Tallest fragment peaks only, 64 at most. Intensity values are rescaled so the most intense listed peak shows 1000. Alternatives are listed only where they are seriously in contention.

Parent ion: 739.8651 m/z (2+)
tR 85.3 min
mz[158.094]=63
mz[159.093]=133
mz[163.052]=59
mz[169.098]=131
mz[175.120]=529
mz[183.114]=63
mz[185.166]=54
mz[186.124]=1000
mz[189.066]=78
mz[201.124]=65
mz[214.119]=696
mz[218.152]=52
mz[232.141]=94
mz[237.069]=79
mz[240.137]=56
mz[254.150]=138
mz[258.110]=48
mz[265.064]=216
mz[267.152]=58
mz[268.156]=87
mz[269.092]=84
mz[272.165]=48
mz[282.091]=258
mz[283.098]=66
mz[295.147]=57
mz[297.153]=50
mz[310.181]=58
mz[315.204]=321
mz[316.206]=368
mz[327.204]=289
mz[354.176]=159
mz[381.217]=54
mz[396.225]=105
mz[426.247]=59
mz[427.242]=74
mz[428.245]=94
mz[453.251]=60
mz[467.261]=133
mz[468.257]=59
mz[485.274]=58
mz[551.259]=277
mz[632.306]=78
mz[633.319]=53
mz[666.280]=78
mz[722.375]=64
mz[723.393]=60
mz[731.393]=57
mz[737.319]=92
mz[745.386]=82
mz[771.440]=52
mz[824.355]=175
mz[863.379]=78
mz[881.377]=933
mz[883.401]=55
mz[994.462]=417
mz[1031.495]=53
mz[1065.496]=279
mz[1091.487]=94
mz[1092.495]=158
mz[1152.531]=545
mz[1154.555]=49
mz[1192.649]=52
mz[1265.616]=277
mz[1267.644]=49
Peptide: NVLSAIGSADFNDR (prob. 99%)
PTMs: none
Elemental formula: C62H99N19O23
Calculated mass: 1477.7161 Da
Explained intensity: 60%
Bond coverage: 10 of 13
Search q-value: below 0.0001
Observed mass: 1477.716 Da
Matched peaks:
a2: 186.124
y8: 881.377
b2: 214.119
y11: 1152.531
y1: 175.120
y9: 994.462
b3: 327.204
y10: 1065.496
y4: 551.259
y12: 1265.616
y7: 824.355
b5-H2O: 467.261
b4-H2O: 396.225
y6: 737.319
y5: 666.280
internal LS: 201.124
y1-NH3: 158.094
internal LS-H2O: 183.114
b5: 485.274
b3-NH3: 310.181

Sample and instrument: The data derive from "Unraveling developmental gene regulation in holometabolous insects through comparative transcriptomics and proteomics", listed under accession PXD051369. This sample is of Bombyx mori origin. Proteins were proteolysed with trypsin. Note that the data were acquired on Orbitrap Exploris 480 with HCD fragmentation.